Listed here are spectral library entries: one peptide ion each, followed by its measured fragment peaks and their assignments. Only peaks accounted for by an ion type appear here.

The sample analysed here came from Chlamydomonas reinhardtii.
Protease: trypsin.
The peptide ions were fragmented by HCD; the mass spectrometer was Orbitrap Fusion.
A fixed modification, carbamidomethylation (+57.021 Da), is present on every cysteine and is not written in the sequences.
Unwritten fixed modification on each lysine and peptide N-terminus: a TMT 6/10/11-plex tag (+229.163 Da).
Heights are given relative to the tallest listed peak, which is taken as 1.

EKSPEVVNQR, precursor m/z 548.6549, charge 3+
112.087[0.06] (immonium R-NH3);
158.093[0.07] (y1-NH3);
175.119[0.37] (y1);
227.104[0.03] (int(PE));
230.171[0.29] (whole tag);
243.109[0.04] (int(NQ));
286.151[0.09] (y2-NH3);
303.180[0.06] (y2);
331.219[0.06] (a1);
358.740[0.15] (b2++);
393.247[0.03] (b3-H2O++);
400.196[0.12] (y3-NH3);
402.256[0.34] (b3++);
417.224[0.07] (y3);
421.232[0.03] (y7++);
515.305[1.00] (b5++);
516.292[0.17] (y4);
542.654[0.32] (precursor-H2O+++);
542.985[0.40] (precursor-NH3+++);
555.837[0.04] (b6-H2O++);
564.838[0.96] (b6++);
605.370[0.02] (b7-H2O++);
614.373[0.59] (b7++);
615.360[0.33] (y5);
643.377[0.31] (y9++);
662.881[0.02] (b8-NH3++);
671.396[0.44] (b8++);
726.412[0.03] (b9-H2O++);
726.908[0.05] (b9-NH3++);
803.502[0.03] (b3);
841.455[0.39] (y7);
928.489[0.17] (y8)
Assignment confidence: firm

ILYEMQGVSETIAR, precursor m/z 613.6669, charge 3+
101.071[0.06] (immonium Q);
102.055[0.05] (immonium E);
104.053[0.17] (immonium M);
136.076[0.07] (immonium Y);
158.093[0.02] (y1-NH3);
175.119[0.06] (y1);
186.087[0.02] (int(QG));
217.082[0.03] (int(SE));
229.129[0.03] (y2-NH3);
230.170[0.06] (whole tag);
244.130[0.01] (int(GVS));
246.156[0.03] (y2);
260.107[0.05] (int(MQ));
293.114[0.02] (int(YE));
317.127[0.01] (int(MQG));
318.129[0.02] (int(SET));
343.255[0.08] (b1);
359.241[0.04] (y3);
456.338[0.19] (b2);
460.289[0.13] (y4);
471.754[0.05] (y9-H2O++);
589.332[0.10] (y5);
591.408[0.02] (a3);
619.402[0.25] (b3);
658.357[0.04] (y6-H2O);
676.363[0.65] (y6);
720.448[0.08] (a4);
748.446[1.00] (b4);
832.454[0.60] (y8);
851.496[0.04] (a5);
861.476[0.03] (b5-H2O);
879.485[0.28] (b5);
943.486[0.14] (y9-NH3);
960.510[0.14] (y9);
1007.542[0.08] (b6);
1047.530[0.03] (b7-NH3);
1064.564[0.21] (b7);
1091.553[0.04] (y10)
Assignment confidence: firm

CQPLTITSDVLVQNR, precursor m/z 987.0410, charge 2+
175.119[0.08] (y1);
230.171[0.51] (whole tag);
272.135[0.08] (y2-NH3);
304.114[0.10] (int(TSD));
362.206[0.28] (a1);
390.201[0.72] (b1);
417.226[0.13] (y3);
490.262[0.34] (a2);
516.290[0.12] (y4);
518.260[0.93] (b2);
629.375[0.08] (y5);
728.450[0.76] (y6);
829.444[0.37] (b5);
843.461[0.08] (y7);
924.504[0.10] (b6-H2O);
930.496[0.13] (y8);
942.535[0.18] (b6);
978.045[0.15] (precursor-H2O++);
978.533[0.37] (precursor-NH3++);
1031.539[0.33] (y9);
1043.573[0.11] (b7);
1144.641[0.29] (y10);
1245.653[0.60] (b9);
1344.705[0.19] (b10);
1358.765[0.16] (y12);
1438.791[0.08] (y13-NH3);
1455.817[1.00] (y13);
1457.793[0.19] (b11);
1556.857[0.10] (b12);
1566.836[0.07] (y14-NH3);
1583.886[0.24] (y14);
1798.925[0.08] (b14)
Assignment confidence: firm

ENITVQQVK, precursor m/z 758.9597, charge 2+
101.071[0.05] (immonium Q);
230.171[0.78] (whole tag);
331.218[0.15] (a1);
359.212[0.46] (b1);
376.276[0.84] (y1);
445.262[0.06] (a2);
473.256[0.62] (b2);
475.344[0.34] (y2);
558.344[0.42] (a3);
586.340[0.48] (b3);
603.403[0.35] (y3);
687.390[0.61] (b4);
713.453[0.10] (y4-H2O);
714.440[0.17] (y4-NH3);
731.463[0.66] (y4);
749.958[0.36] (precursor-H2O++);
750.449[1.00] (precursor-NH3++);
768.445[0.12] (b5-H2O);
786.458[0.52] (b5);
830.534[0.44] (y5);
914.517[0.60] (b6);
931.577[0.84] (y6);
1014.574[0.10] (a7);
1025.554[0.05] (b7-NH3);
1042.573[0.62] (b7);
1044.653[0.21] (y7);
1141.644[0.46] (b8);
1158.704[0.40] (y8)
Assignment confidence: firm